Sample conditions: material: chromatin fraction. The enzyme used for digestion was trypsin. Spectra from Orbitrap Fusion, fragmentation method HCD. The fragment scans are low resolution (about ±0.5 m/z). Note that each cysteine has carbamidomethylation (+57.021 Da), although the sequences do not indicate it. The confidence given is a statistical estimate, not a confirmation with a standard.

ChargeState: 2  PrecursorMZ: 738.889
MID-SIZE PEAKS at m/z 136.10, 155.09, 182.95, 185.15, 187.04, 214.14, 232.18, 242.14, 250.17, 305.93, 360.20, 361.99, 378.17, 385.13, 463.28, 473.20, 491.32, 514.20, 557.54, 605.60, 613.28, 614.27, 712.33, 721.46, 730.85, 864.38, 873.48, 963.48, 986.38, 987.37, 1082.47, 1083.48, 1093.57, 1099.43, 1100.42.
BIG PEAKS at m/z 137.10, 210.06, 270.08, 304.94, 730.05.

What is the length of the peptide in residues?
Residues: 12.

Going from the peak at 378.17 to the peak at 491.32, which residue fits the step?
That is a gap of 113.15, so it matches leucine or isoleucine (L/I) (residue mass 113.08).

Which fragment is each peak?
137.10 is y1-H2O, 270.08 is y2, 730.05 is precursor-H2O^2, 514.20 is y4, 986.38 is y8, 155.09 is y1, 385.13 is y3, 613.28 is y5, 987.37 is y8 iso1, 1099.43 is y9, 378.17 is b3, 250.17 is b2, 491.32 is b4, 1100.42 is y9 iso1, 360.20 is b3-H2O, 232.18 is b2-H2O, 963.48 is b8, 712.33 is y6, 1082.47 is y9-NH3, 463.28 is a4, 864.38 is b7, 473.20 is b4-H2O or b8-H2O^2

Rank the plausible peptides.
K[Label:13C(6)15N(2)]LQINCVVEDDK[Label:13C(6)15N(2)]
Confidence: almost certain

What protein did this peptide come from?
Elongation factor 1-beta (EFB1, P32471), residues 167 to 178.